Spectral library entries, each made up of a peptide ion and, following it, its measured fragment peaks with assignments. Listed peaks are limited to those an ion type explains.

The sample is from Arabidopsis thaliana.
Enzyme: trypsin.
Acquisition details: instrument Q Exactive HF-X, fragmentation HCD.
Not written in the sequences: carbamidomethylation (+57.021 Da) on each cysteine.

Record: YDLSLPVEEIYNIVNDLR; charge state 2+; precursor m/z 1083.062
136.075 60 imm. Y
158.092 2 y1-NH3
169.133 31 int. PV-CO
173.128 14 int. LS-CO
175.119 18 y1
183.113 8 int. LS-H2O
197.128 23 int. PV
201.123 34 int. LS
211.144 4 int. LP
229.118 10 int. DL
249.159 7 int. IY-CO
251.102 15 a2
259.092 5 int. EE
271.175 2 y2-NH3
277.154 5 int. IY
279.097 85 b2
280.163 4 int. SLP-H2O
288.202 84 y2
296.196 12 int. LSL-H2O
298.139 32 int. DLS-H2O
298.176 3 int. SLP
314.206 3 int. LSL
316.150 16 int. DLS
326.171 22 int. PVE
354.166 2 int. EEI-H2O
364.186 7 a3
372.178 6 int. EEI
374.170 3 b3-H2O
391.197 3 int. IYN
392.180 35 b3
403.229 7 y3
429.234 5 int. DLSL
451.217 4 a4
455.213 39 int. PVEE
461.201 100 b4-H2O
479.213 43 b4
500.245 3 y4-NH3
517.273 19 y4
564.302 12 a5
568.297 17 int. PVEEI
574.286 9 b5-H2O
592.296 8 b5
616.341 28 y5
729.425 12 y6
787.415 5 y13++
826.446 2 y7-NH3
843.468 23 y7
1006.531 42 y8
1119.615 20 y9
1248.657 17 y10
1359.691 2 y11-H2O
1360.683 2 y11-NH3
1377.700 20 y11
1476.770 5 y12
1556.804 6 y13-NH3
1573.822 99 y13
1686.909 3 y14
Confidence: confident, 99%

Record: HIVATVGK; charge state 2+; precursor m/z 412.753
110.072 100 imm. H
129.102 27 y1-H2O
130.087 6 y1-NH3
147.113 9 y1
186.123 3 y2-H2O
204.134 10 y2
223.155 16 a2
251.150 10 b2
350.219 2 b3
504.287 3 b5-H2O
Confidence: fairly confident, 90%